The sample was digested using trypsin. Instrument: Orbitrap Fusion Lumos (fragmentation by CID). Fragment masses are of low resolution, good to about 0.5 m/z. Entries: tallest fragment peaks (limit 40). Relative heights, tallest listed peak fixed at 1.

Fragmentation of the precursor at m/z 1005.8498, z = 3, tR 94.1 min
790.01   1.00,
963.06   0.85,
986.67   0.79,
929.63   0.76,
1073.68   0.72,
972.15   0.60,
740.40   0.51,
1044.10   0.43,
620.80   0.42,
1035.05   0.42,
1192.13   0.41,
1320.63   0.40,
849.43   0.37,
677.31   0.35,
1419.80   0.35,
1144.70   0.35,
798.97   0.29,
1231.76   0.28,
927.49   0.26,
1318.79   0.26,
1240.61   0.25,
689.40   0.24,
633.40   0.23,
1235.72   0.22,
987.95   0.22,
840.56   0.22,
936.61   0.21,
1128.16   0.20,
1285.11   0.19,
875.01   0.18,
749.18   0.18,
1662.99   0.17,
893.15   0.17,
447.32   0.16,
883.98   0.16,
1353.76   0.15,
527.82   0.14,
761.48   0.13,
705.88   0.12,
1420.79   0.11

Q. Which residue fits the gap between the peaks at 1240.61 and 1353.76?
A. Here the gap is 113.15, a match for leucine or isoleucine (L/I) with its residue mass of 113.08.

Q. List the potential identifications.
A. [TMT6plex]-EC[Carbamidomethyl]VAPHMADIGSVTSSASGPAQSVAK[TMT6plex]
Est. probability: 0.99

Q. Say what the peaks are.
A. {"447.32": "y2", "527.82": "b7++", "620.80": "b9++", "633.40": "y4", "677.31": "b10++", "689.40": "b4", "705.88": "b11++", "761.48": "y5", "790.01": "b13-H2O++", "798.97": "b13++", "840.56": "b14-H2O++", "849.43": "b14++", "883.98": "b15-H2O++", "893.15": "b15++", "927.49": "b16-H2O++", "929.63": "y7", "936.61": "b16++", "963.06": "b17-H2O++", "972.15": "b17++", "986.67": "y8", "1035.05": "b19-H2O++", "1044.10": "b19++", "1073.68": "y9", "1128.16": "b21++", "1144.70": "y10", "1192.13": "b22++", "1231.76": "y11", "1235.72": "b23++", "1240.61": "b9", "1285.11": "b24++", "1318.79": "y12", "1320.63": "b25++", "1353.76": "b10", "1419.80": "y13", "1420.79": "y13 iso1", "1662.99": "y16"}